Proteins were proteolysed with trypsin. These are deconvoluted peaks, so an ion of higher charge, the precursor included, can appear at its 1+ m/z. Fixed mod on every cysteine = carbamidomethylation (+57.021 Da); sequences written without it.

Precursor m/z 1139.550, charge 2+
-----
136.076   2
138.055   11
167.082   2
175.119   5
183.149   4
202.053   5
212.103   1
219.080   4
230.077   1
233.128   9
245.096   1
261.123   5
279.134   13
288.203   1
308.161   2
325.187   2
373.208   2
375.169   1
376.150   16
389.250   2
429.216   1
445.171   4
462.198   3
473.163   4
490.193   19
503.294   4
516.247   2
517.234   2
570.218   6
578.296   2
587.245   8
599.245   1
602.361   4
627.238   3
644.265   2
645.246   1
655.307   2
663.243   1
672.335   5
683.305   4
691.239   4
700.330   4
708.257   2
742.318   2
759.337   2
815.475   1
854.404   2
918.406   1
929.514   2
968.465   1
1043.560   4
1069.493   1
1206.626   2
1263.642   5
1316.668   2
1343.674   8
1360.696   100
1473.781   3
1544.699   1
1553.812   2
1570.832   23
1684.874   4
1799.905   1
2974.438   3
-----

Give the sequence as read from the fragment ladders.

For the precursor at m/z 1139.550 in charge state 2+, the neutral mass is 2277.085 Da.

The y-ion series, read from the C-terminus, with a start of 19.018 (water plus a proton):
y1 175.119: +156.101 = R
y2 288.203: +113.084 = L/I
y3 389.250: +101.047 = T
y4 503.294: +114.044 = N
y5 602.361: +99.067 = V
y7 815.475: +213.114 = a gap that may be G + R, or N + V (this step gives no order)
y8 929.514: +114.039 = N
y9 1043.560: +114.046 = N
y10 1206.626: +163.066 = Y
y11 1263.642: +57.016 = G
y12 1360.696: +97.054 = P
y13 1473.781: +113.085 = L/I
y14 1570.832: +97.051 = P
y15 1684.874: +114.042 = N
y16 1799.905: +115.031 = D
The last y ion falls 478.19 short of MH+, which corresponds to a gap, left open

b-ion series, N-terminus onward, starting at 1.007 (a proton):
b2 219.080: +218.073 = a gap that may be A + M(+15.99), or M + S (this step gives no order)
b 918.406: +699.326 = a gap, left open

The complement of y 1799.905 lies 260.12 from b 219.080: a gap that may be L/I + M(+15.99), or P + Y (this step gives no order)

Partial sequence: [gap 218.073][gap 260.12]DNPLPGYNN[gap 213.114]VNTLR. L stands for leucine or isoleucine, which have the same mass.

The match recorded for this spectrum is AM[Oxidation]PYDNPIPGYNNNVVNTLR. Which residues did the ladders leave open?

218.073: AM[Oxidation], 218.073 by calculation
260.12: PY, 260.116 by calculation
213.114: NV, 213.111 by calculation
Its calculated mass is 2277.085 Da, and the precursor gives 2277.085.

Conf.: 0.99
Peak assignments: 136.076 = imm Y, 175.119 = y1, 212.103 = int. NP, 219.080 = b2, 230.077 = int. DN, 233.128 = int. PY-CO, 245.096 = int. M[Oxidation]P, 261.123 = int. PY, 288.203 = y2, 325.187 = int. NPI, 376.150 = int. PYD, 389.250 = y3, 490.193 = int. PYDN, 503.294 = y4, 587.245 = int. PYDNP, 602.361 = y5, 644.265 = b6-CH4SO, 672.335 = y12-NH3++, 691.239 = b6-NH3, 700.330 = int. PYDNPI, 815.475 = y7, 854.404 = b8-CH4SO, 918.406 = b8, 929.514 = y8, 1043.560 = y9, 1206.626 = y10, 1263.642 = y11, 1343.674 = y12-NH3, 1360.696 = y12, 1473.781 = y13, 1553.812 = y14-NH3, 1570.832 = y14, 1684.874 = y15, 1799.905 = y16